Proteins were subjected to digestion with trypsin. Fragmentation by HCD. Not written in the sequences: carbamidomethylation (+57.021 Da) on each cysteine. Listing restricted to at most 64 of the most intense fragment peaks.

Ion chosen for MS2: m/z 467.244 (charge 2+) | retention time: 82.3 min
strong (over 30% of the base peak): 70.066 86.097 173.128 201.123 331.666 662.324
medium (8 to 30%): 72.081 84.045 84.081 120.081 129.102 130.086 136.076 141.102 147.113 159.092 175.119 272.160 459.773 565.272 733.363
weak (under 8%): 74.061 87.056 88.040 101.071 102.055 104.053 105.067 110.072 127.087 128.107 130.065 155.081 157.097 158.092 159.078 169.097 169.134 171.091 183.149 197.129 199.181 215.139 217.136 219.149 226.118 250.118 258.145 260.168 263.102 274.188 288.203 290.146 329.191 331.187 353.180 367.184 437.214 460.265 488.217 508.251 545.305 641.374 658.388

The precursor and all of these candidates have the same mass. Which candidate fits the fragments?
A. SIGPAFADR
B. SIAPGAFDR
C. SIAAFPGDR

B, that is, SIAPGAFDR. Matching the b and y ions to the spectrum gives 7 for A, 11 for B and 8 for C.

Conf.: firm
Assigned peaks: a2 173.13 | y6++ 331.67 | b2 201.12 | imm(P) 70.07 | imm(L/I) 86.10 | y6 662.32 | y5 565.27 | y1 175.12 | y7 733.36 | imm(F) 120.08 | b3 272.16 | int. AP-CO 141.10 | y7++ 367.18 | int. PG 155.08 | y4 508.25 | imm(D) 88.04 | y3 437.21 | int. APG 226.12 | int. AP 169.10 | y1-NH3 158.09 | int. FD 263.10 | y2 290.15 | int. PG-CO 127.09